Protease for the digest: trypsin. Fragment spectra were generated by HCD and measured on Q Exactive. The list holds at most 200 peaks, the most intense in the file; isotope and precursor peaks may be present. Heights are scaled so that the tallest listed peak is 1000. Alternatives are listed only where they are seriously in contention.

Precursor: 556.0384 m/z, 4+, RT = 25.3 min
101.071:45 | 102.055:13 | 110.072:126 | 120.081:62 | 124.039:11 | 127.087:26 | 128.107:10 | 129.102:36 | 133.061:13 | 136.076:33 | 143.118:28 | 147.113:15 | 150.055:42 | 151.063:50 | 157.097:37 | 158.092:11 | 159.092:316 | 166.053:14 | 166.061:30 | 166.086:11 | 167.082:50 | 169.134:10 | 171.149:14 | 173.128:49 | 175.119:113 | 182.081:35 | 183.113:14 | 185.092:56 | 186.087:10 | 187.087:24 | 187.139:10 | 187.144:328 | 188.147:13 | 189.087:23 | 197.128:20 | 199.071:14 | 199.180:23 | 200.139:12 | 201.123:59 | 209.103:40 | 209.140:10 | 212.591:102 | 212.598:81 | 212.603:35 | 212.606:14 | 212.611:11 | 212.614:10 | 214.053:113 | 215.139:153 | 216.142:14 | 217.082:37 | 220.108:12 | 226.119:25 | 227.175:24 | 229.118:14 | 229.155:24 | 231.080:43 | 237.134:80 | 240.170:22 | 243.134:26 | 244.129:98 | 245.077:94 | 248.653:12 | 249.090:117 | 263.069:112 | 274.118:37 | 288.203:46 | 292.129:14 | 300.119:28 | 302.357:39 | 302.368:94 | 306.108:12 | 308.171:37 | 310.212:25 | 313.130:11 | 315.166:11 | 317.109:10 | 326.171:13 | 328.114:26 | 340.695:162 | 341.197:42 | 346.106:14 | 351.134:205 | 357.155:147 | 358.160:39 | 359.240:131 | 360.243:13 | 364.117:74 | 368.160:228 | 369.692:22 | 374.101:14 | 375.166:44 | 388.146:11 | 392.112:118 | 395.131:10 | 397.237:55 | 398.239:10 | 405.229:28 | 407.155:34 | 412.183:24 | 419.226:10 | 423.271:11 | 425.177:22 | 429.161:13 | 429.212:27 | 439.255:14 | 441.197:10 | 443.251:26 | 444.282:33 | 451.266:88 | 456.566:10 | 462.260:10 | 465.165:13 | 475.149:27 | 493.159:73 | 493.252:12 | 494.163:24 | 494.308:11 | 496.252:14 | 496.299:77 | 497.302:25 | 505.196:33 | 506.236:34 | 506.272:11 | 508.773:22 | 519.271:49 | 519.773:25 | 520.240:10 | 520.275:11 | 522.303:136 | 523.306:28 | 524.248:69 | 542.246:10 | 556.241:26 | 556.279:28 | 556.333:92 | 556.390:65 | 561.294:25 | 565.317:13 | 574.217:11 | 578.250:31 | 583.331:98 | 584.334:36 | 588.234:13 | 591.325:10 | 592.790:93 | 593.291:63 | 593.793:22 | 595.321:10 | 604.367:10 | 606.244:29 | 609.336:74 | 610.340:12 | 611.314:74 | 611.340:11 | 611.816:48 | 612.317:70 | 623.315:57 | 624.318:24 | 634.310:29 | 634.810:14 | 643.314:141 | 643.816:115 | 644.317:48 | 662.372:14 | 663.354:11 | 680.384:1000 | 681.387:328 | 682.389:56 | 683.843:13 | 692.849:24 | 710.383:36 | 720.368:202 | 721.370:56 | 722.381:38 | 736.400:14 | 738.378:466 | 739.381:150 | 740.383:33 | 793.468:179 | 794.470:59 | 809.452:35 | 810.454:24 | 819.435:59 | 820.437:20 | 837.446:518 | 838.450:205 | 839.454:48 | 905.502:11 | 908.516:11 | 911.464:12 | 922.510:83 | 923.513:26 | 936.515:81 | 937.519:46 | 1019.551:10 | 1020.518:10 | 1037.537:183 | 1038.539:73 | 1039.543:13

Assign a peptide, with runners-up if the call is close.
TIVHASEVVTM[Oxidation]DELPSHALR - very strong, 99%

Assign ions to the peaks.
[(102.06, "E immonium"), (110.07, "H immonium"), (157.10, "internal PS-CO"), (158.09, "y1-NH3"), (167.08, "internal PS-H2O"), (173.13, "internal VT-CO"), (175.12, "y1"), (183.11, "internal VT-H2O"), (185.09, "internal PS"), (187.14, "a2"), (188.15, "a2 isotope"), (189.09, "internal SE-CO"), (197.13, "b2-H2O"), (199.07, "internal SE-H2O"), (201.12, "internal VT"), (209.10, "internal HA"), (209.14, "internal VH-CO"), (215.14, "b2"), (216.14, "b2 isotope"), (217.08, "internal SE"), (229.12, "internal EV"), (231.08, "internal TM[Oxidation]-H2O"), (237.13, "internal VH"), (243.13, "internal EL"), (245.08, "internal DE"), (248.65, "y4²⁺"), (249.09, "internal TM[Oxidation]"), (263.07, "internal M[Oxidation]D"), (288.20, "y2"), (308.17, "y8³⁺"), (340.70, "y6²⁺"), (341.20, "y6²⁺ isotope"), (346.11, "internal TM[Oxidation]D-H2O"), (358.16, "internal DEL"), (359.24, "y3"), (360.24, "y3 isotope"), (364.12, "internal TM[Oxidation]D"), (369.69, "b7²⁺"), (374.10, "internal M[Oxidation]DE-H2O"), (392.11, "internal M[Oxidation]DE"), (397.24, "y7²⁺"), (419.23, "b8²⁺"), (423.27, "a4"), (425.18, "internal HASE"), (429.21, "y11³⁺"), (451.27, "b4"), (493.16, "internal TM[Oxidation]DE"), (494.16, "internal TM[Oxidation]DE isotope"), (494.31, "a5"), (496.30, "y4"), (497.30, "y4 isotope"), (505.20, "internal M[Oxidation]DEL"), (506.27, "internal PSHAL"), (519.27, "y9²⁺"), (519.77, "y9²⁺ isotope"), (520.28, "y9²⁺ 2nd isotope"), (522.30, "b5"), (523.31, "b5 isotope"), (565.32, "y5-H2O"), (583.33, "y5"), (584.33, "y5 isotope"), (591.33, "b6-H2O"), (592.79, "y10²⁺"), (593.29, "y10²⁺ isotope"), (593.79, "y10²⁺ 2nd isotope"), (609.34, "b6"), (610.34, "b6 isotope"), (611.31, "y11-CH4SO²⁺"), (611.82, "y11-CH4SO²⁺ isotope"), (612.32, "y11-CH4SO²⁺ 2nd isotope"), (634.31, "y11-H2O²⁺"), (634.81, "y11-H2O²⁺ isotope"), (643.31, "y11²⁺"), (643.82, "y11²⁺ isotope"), (644.32, "y11²⁺ 2nd isotope"), (662.37, "y6-H2O"), (663.35, "y6-NH3"), (680.38, "y6"), (681.39, "y6 isotope"), (682.39, "y6 2nd isotope"), (683.84, "y12-H2O²⁺"), (692.85, "y12²⁺"), (710.38, "a7"), (720.37, "b7-H2O"), (721.37, "b7-H2O isotope"), (738.38, "b7"), (739.38, "b7 isotope"), (740.38, "b7 2nd isotope"), (793.47, "y7"), (794.47, "y7 isotope"), (809.45, "a8"), (810.45, "a8 isotope"), (819.44, "b8-H2O"), (820.44, "b8-H2O isotope"), (837.45, "b8"), (838.45, "b8 isotope"), (839.45, "b8 2nd isotope"), (908.52, "a9"), (922.51, "y8"), (923.51, "y8 isotope"), (936.52, "b9"), (937.52, "b9 isotope"), (1019.55, "b10-H2O"), (1020.52, "y9-NH3"), (1037.54, "y9"), (1038.54, "y9 isotope"), (1039.54, "y9 2nd isotope")]

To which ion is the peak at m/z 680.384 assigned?
m/z 680.384: y6, the last 6 residues (PSHALR), charge 1+.